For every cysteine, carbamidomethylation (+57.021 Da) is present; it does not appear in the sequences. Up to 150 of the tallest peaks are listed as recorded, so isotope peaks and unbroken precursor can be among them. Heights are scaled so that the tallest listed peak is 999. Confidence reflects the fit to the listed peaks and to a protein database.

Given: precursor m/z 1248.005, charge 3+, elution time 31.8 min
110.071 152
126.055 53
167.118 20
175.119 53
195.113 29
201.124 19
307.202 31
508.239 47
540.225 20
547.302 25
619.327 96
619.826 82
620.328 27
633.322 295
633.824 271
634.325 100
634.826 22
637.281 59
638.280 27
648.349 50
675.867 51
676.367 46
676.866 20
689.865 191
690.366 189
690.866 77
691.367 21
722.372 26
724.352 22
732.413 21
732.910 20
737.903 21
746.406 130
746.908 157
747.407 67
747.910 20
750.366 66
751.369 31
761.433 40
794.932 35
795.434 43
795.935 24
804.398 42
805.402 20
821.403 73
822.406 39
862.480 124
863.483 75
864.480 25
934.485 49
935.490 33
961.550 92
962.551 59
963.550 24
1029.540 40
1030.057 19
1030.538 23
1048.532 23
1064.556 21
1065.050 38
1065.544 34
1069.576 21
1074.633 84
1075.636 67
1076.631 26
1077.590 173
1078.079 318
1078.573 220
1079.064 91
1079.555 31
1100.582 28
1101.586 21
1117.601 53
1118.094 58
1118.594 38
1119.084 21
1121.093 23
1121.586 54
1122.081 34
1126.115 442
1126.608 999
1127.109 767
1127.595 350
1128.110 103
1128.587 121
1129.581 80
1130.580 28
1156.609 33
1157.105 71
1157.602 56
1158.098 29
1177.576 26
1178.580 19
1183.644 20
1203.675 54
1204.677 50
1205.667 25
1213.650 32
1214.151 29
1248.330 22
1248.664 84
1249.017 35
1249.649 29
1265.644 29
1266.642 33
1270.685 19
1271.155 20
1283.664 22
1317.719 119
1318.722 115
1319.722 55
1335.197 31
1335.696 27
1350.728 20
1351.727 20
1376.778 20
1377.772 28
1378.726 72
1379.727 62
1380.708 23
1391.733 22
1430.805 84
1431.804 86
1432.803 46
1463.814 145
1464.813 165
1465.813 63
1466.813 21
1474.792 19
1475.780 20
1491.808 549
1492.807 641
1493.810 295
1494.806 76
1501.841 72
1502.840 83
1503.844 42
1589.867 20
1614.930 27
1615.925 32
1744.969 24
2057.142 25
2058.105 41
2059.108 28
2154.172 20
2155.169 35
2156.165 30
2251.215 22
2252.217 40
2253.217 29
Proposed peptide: DLGNTFRPQVHLLPPPSEELALNELVTLTCLVR
Estimated probability: 99%
Formula: C167H273N45O50S; Calculated monoisotopic mass: 3740.9924 Da; Bonds covered: 17 of 32; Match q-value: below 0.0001; Measured neutral mass: 3740.993 Da
What each peak is: y20++ M+1 1126.608, y20++ M+2 1127.109, b13 M+1 1492.807, b13 1491.808, y20++ 1126.115, b11++ 633.322, b13 M+2 1493.810, b11++ M+1 633.824, b12++ 689.865, b12++ M+1 690.366, y19++ 1077.590, a13 M+1 1464.813, b13++ M+1 746.908, imm H 110.071, a13 1463.814, b13++ 746.406, y7 862.480, y11 1317.719, y11 M+1 1318.722, b11++ M+2 634.325, y8 961.550, y12 M+1 1431.804, y9 1074.633, y12 1430.805, y13 M+1 1502.840, b12++ M+2 690.866, b13 M+3 1494.806, y7 M+1 863.483, y13 1501.841, b12 1378.726, b21++ M+1 1157.105, b13++ M+2 747.407, y9 M+1 1075.636, a13 M+2 1465.813, b12 M+1 1379.727, PPPSEE internal 637.281, y8 M+1 962.551, y20-NH3++ M+1 1118.094, b21++ M+2 1157.602, y11 M+2 1319.722, b20++ M+1 1121.586, y10 1203.675, y1 175.119, y20-NH3++ 1117.601, y10 M+1 1204.677, y5 648.349, PPPSE internal 508.239, y12 M+2 1432.803, b14++ M+1 795.434, b7 804.398, y13 M+2 1503.844, y20 M+1 2252.217, y6 761.433, y20-NH3++ M+2 1118.594, b19++ M+1 1065.050, b14++ 794.932, b19++ M+2 1065.544, b20++ M+2 1122.081, b21++ 1156.609, b11 M+1 1266.642, y14 M+1 1615.925, PP internal 195.113, b11 1265.644, b21++ M+3 1158.098, y20 M+2 2253.217, y14 1614.930, PPPSEE internal M+1 638.280, y9 M+2 1076.631, y7 M+2 864.480, y4 547.302, b14++ M+2 795.935, y8 M+2 963.550, b20++ 1121.093, b11++ M+3 634.826, y20 2251.215, b12++ M+3 691.367, b19++ 1064.556, a13 M+3 1466.813, b13++ M+3 747.910, a12 M+1 1351.727, PP-CO internal 167.118, b7 M+1 805.402, a12 1350.728, a2 201.124, b13-NH3 1474.792

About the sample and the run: Digestion enzyme: trypsin. Recorded on Orbitrap Exploris 480.